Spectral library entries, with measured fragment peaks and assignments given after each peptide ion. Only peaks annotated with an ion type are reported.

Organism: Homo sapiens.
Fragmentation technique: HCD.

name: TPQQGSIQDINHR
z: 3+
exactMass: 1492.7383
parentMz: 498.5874
peak_mz: [171.113, 175.119, 198.124, 199.108, 201.124, 226.119, 244.093, 270.156, 312.178, 327.670, 354.177, 382.694, 383.187, 391.699, 409.196, 411.199, 426.221, 448.242, 455.224, 464.905, 480.221, 492.914, 511.758, 512.248, 520.269, 539.306, 575.293, 575.787, 581.269, 584.300, 599.279, 611.319, 637.309, 639.321, 639.817, 648.326, 654.332, 684.368, 694.353, 696.853, 712.359, 764.380, 765.365, 782.391, 895.478, 955.448, 1039.523]
RelativeIntensity: [24, 25, 5, 13, 5, 20, 10, 13, 28, 9, 13, 15, 29, 15, 8, 7, 70, 8, 8, 47, 7, 7, 6, 10, 26, 52, 13, 23, 26, 12, 34, 6, 8, 17, 36, 8, 100, 6, 16, 7, 10, 5, 29, 51, 5, 10, 9]
ion: ["a2", "y1", "int(PQ-CO)", "b2", "int(SI)", "int(PQ)", "int(QD)", "y4^2+", "y2", "y5^2+", "int(PQQ)", "y6-H2O^2+", "y6-NH3^2+", "y6^2+", "y3-NH3", "int(PQQG)", "y3", "y7^2+", "b4", "y12^3+", "int(DINH)", "parent-NH3^3+", "y9-NH3^2+", "b5", "y9^2+", "y4", "y10-H2O^2+", "y10-NH3^2+", "b6-H2O", "y10^2+", "b6", "int(PQQGSI)", "y5-NH3", "y11-H2O^2+", "y11-NH3^2+", "y11^2+", "y5", "a7", "b7-H2O", "y12^2+", "b7", "y6-H2O", "y6-NH3", "y6", "y7", "b9", "y9"]
Confidence: 99%

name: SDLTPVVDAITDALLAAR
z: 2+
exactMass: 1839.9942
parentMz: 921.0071
peak_mz: [169.133, 175.119, 197.129, 203.066, 215.139, 217.082, 296.197, 298.176, 312.156, 316.151, 330.168, 399.187, 411.224, 417.198, 430.275, 482.262, 614.400, 712.904, 729.427, 830.470, 943.550, 1014.599, 1129.621, 1228.693, 1327.752, 1424.811]
RelativeIntensity: [49, 16, 47, 18, 17, 6, 17, 7, 6, 39, 5, 10, 21, 34, 6, 19, 37, 7, 6, 52, 25, 38, 74, 61, 7, 100]
ion: ["int(PV-CO)", "y1", "int(PV)", "b2", "int(LT)", "int(TD)", "int(PVV)", "int(TPV)", "int(DLT-H2O)", "b3", "int(DLT)", "b4-H2O", "int(PVVD)", "b4", "y4", "int(PVVDA)", "y6", "y14^2+", "y7", "y8", "y9", "y10", "y11", "y12", "y13", "y14"]
Confidence: 99%